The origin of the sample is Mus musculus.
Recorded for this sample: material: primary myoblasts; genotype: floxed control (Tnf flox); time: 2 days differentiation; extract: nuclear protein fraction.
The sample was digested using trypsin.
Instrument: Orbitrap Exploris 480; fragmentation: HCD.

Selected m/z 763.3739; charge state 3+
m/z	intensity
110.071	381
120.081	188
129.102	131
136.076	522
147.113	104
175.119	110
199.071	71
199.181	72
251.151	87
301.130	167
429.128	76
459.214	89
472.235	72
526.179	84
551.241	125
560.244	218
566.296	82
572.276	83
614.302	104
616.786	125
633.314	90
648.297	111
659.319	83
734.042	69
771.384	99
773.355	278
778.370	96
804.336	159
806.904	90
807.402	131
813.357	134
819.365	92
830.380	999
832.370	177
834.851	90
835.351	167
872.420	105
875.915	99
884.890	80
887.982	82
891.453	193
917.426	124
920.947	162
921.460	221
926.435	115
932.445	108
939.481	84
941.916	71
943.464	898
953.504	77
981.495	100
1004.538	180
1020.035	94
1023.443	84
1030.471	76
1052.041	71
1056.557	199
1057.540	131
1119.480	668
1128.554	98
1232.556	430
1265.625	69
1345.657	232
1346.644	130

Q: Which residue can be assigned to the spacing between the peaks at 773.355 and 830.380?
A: Gap 57.025: glycine (G), residue mass 57.021.

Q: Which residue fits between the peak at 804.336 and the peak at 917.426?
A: Between the peaks lies a gap of 113.090, matching leucine or isoleucine (L/I), for which the residue mass is 113.084.

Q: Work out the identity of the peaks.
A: y7 830.380 | y8 943.464 | b10 1119.480 | imm(Y) 136.076 | b11 1232.556 | imm(H) 110.071 | y6 773.355 | b12 1345.657 | b10(2+) 560.244 | y9 1056.557 | imm(F) 120.081 | b2 301.130 | b7 804.336 | y7-17 813.357 | b10-18(2+) 551.241 | b11(2+) 616.786 | b8 917.426 | y8-17 926.435 | y1 175.119 | b8(2+) 459.214 | y5 659.319 | y8(2+) 472.235

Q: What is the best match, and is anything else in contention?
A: YHPTTCTISDLIIGNSYSFR
Certainty: very strong
Also possible: none

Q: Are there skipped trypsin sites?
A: No missed sites.

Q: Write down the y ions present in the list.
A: y1, y5, y6, y7, y8 and y9.

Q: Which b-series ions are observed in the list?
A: b2, b7, b8, b10, b11 and b12.

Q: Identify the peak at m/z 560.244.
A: m/z 560.244 corresponds to b10(2+), i.e. the first 10 residues (YHPTTCTISD), charge 2+.